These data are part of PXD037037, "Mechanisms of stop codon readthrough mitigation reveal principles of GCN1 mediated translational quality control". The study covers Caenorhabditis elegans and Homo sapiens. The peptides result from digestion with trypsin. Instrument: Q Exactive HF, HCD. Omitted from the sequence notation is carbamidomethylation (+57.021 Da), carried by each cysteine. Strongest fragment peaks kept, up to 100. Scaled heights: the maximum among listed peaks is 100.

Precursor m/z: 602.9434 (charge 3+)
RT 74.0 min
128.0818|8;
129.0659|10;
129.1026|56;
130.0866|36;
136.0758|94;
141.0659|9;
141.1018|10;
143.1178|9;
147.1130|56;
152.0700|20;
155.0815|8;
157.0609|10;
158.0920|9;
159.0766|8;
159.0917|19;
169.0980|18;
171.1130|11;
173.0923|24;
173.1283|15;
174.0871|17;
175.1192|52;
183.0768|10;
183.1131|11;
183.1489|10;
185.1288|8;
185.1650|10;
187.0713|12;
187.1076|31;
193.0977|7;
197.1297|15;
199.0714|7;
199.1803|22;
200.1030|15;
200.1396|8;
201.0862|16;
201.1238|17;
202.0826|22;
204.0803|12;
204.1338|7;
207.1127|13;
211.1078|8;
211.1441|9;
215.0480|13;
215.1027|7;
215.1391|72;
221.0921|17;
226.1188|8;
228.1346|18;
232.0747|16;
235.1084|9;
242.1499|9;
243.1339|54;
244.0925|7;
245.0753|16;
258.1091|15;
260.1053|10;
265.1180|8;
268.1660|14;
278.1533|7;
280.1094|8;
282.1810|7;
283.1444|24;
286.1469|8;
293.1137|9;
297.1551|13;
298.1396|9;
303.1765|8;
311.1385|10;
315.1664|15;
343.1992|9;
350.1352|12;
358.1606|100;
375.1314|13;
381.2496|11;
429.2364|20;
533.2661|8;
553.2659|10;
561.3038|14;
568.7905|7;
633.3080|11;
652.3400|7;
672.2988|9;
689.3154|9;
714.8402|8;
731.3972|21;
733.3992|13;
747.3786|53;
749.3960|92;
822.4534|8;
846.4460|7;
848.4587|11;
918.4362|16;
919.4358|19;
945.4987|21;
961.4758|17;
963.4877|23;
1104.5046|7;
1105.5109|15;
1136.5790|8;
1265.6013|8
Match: ACFYEANEQYRLDK - 99%
PTMs: only the fixed ones
Chemical formula: C79H115N21O26S
Monoisotopic mass: 1805.8043 Da
Share of listed intensity explained: 19%
Cleavages seen: 7 of 13
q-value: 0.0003
Precursor neutral mass: 1805.808 Da
Peak identities: 129.1026 (y1-H2O), 130.0866 (y1-NH3), 136.0758 (imm. Y), 147.1130 (y1), 204.0803 (a2), 232.0747 (b2), 533.2661 (y8²⁺), 568.7905 (y9²⁺), 633.3080 (y10²⁺), 714.8402 (y11²⁺), 822.4534 (y6), 1136.5790 (y9), 1265.6013 (y10)